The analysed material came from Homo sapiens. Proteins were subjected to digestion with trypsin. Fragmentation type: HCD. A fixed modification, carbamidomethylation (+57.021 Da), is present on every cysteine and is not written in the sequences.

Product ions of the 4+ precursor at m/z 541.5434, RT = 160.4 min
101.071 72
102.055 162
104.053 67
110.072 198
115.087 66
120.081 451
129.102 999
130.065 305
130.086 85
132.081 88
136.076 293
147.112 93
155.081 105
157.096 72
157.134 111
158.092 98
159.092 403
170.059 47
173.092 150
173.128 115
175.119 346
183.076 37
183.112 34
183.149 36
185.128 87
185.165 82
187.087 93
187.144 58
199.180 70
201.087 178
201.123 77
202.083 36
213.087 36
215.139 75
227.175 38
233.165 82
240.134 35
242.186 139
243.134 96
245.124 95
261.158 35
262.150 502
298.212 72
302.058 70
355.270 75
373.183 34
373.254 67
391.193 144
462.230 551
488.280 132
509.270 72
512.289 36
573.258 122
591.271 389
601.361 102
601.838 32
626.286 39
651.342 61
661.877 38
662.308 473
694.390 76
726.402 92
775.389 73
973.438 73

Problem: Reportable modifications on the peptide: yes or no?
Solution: Nope.

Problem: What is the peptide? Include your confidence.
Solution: LKLEVQKYEAWLAEAESR [99%]

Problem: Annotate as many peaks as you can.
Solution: 101.071 [imm(Q)], 102.055 [imm(E)], 136.076 [imm(Y)], 157.134 [LA-CO internal], 158.092 [y1-NH3], 159.092 [imm(W)], 173.092 [EA-CO internal], 175.119 [y1], 183.076 [EA-H2O internal], 185.128 [LA internal], 201.087 [EA internal], 215.139 [LE-CO internal], 242.186 [b2], 243.134 [LE internal], 245.124 [y2-NH3], 262.150 [y2], 355.270 [b3], 373.183 [y3-H2O], 391.193 [y3], 462.230 [y4], 573.258 [y5-H2O], 591.271 [y5], 601.838 [b10²⁺], 662.308 [y6], 775.389 [y7]

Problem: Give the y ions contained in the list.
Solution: y1, y2, y3, y4, y5, y6 and y7.